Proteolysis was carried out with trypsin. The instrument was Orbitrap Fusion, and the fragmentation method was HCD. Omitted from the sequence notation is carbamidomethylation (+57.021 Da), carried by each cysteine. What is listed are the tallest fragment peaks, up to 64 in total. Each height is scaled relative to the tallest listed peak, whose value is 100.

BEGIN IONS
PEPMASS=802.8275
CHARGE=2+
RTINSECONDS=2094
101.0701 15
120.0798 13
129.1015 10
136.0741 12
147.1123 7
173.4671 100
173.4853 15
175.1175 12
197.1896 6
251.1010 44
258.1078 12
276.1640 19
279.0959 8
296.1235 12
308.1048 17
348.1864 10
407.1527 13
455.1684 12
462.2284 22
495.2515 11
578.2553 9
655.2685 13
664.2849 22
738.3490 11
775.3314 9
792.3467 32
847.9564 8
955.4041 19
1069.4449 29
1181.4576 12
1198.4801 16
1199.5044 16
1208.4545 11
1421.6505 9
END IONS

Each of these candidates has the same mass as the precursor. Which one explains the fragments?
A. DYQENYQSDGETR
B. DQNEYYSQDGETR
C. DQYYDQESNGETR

Answer: A, DYQENYQSDGETR. Matching the b and y ions to the spectrum gives 10 for A, 5 for B and 6 for C.

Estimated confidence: 0.99
Interpreted peaks:
m/z 251.10: a2
m/z 792.35: y7
m/z 1069.44: y9
m/z 664.28: y6
m/z 462.23: y4
m/z 955.40: y8
m/z 276.16: y2
m/z 1198.48: y10
m/z 101.07: immonium Q
m/z 407.15: b3
m/z 655.27: y11-NH3²⁺
m/z 258.11: QE internal
m/z 136.07: immonium Y
m/z 1181.46: y10-NH3
m/z 175.12: y1
m/z 279.10: b2